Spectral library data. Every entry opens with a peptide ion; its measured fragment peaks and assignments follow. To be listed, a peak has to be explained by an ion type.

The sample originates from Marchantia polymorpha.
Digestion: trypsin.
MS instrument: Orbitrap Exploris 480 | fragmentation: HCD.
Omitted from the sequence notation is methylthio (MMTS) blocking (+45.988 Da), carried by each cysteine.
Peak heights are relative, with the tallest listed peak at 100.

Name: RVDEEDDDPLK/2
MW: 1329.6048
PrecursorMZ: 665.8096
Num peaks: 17
129.102 24 y1-H2O
130.086 17 y1-NH3
147.113 31 y1
183.149 12 internal-PL-CO
211.144 7 internal-PL
260.197 9 y2
357.249 45 y3
371.203 9 b3
472.277 5 y4
629.289 6 b5
744.312 15 b6
859.342 20 b7
956.360 4 b8-H2O
957.346 9 b8-NH3
974.369 100 b8
1156.506 9 y10-H2O
1184.501 11 b10
Reliability: confident

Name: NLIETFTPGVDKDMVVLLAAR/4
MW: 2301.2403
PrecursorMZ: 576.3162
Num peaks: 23
120.081 47 immonium F
155.081 16 internal-PG
175.119 26 y1
200.139 95 a2
221.128 9 internal-TF-CO
228.134 49 b2
243.134 13 internal-IE
246.156 13 y2
249.123 11 internal-TF
300.166 11 y3-NH3
317.193 69 y3
341.218 31 b3
369.176 15 internal-PGVD
430.277 100 y4
543.360 94 y5
553.298 11 b5-H2O
612.301 10 internal-PGVDKD
642.429 58 y6
741.496 15 y7
742.419 58 y14^2
872.534 15 y8
987.563 22 y9
1230.692 11 y11
Reliability: confident